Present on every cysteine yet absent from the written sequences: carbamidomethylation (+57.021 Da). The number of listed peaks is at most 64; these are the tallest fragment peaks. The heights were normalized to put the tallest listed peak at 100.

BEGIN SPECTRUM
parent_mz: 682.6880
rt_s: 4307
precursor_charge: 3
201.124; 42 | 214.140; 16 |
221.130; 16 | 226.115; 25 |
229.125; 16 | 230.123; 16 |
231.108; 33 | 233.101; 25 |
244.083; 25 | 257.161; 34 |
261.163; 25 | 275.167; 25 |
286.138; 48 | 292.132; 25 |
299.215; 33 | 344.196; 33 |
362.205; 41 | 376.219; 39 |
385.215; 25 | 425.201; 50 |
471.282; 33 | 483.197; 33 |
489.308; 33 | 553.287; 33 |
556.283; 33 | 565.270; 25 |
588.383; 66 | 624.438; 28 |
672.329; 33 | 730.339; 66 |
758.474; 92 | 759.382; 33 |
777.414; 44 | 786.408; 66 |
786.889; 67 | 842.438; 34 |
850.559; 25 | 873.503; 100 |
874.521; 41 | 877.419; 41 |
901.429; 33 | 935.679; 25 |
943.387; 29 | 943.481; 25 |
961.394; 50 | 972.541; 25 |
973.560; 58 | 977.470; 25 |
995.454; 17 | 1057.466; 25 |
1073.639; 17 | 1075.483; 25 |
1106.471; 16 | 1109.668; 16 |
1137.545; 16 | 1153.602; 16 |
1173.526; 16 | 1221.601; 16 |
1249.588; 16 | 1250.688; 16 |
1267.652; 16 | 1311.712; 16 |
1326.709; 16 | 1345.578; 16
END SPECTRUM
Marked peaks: 275.167: y2, 376.219: y3, 489.308: y4, 588.383: y5, 758.474: y7, 873.503: y8, 672.329: b7, 961.394: b9, 1173.526: b11, 1345.578: b13, 257.161: y2-H2O, 943.387: b9-H2O, 286.138: internal-DGL
Rank 1: LGGTIDDCELVDGLVLTQK
Assignment confidence: 0.99
Formula: C87H148N22O32S; Theoretical neutral mass: 2045.0351 Da; Mass error: +3.5 ppm; Share of listed intensity explained: 28%; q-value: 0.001

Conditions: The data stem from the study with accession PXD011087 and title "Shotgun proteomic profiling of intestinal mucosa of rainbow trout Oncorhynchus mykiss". Organism(s): Oncorhynchus mykiss. Sample conditions: material: posterior intestinal mucosa; treatment: mock exposure (sterile tryptic soya broth); time: 3 days post exposure; extract: FASP tryptic digest. Proteins were cut into peptides with trypsin. Spectra were acquired on TripleTOF 5600.